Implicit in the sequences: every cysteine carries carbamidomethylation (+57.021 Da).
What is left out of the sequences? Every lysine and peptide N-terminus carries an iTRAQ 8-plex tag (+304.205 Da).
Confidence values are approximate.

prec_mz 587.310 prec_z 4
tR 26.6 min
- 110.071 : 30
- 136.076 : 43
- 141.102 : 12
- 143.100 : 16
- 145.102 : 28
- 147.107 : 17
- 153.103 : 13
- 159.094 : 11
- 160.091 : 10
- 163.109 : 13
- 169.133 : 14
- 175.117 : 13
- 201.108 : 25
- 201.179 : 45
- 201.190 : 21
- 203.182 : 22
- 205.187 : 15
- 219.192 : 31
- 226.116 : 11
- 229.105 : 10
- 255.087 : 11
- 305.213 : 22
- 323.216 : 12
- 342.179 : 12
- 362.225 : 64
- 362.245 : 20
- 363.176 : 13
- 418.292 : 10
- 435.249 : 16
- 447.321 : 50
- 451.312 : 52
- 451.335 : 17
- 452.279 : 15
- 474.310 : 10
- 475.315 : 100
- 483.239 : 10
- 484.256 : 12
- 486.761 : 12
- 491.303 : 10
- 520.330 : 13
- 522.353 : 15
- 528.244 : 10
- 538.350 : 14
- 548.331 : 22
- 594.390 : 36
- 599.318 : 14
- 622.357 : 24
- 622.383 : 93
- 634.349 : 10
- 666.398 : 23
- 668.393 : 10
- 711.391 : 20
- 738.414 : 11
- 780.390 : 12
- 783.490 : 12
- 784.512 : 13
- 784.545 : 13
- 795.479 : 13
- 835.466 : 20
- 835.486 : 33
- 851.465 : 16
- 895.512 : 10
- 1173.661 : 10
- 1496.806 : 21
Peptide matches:
- GLFPMLADPQHPAESK - 0.90
PTMs: only the fixed ones | Molecular formula: C92[13C]14H168N26[15N]2O29S | Share of listed intensity explained: 42% | Precursor neutral mass: 2345.211 Da | Order taken from the database: P4-M5, L6-D8, P9-H11, A13-E14
Peak assignments: 475.315 (b2), 622.383 (b3), 362.225 (b1), 451.312 (y1), 447.321 (a2), 594.390 (a3), 835.486 (y5), 110.071 (imm. H), 305.213 (whole tag), 1496.806 (y11), 599.318 (y8^2+), 538.350 (y2), 363.176 (int. PQH), 520.330 (y2-18), 738.414 (y4), 528.244 (int. PMLAD)

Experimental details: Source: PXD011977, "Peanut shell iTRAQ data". Sample from Arachis hypogaea. Recorded for this sample: run type: fraction series; material: shell; extract: high-pH reversed-phase peptide fraction; itraq channels: mixed treatment conditions. Digested with trypsin. The spectra were recorded on TripleTOF 5600.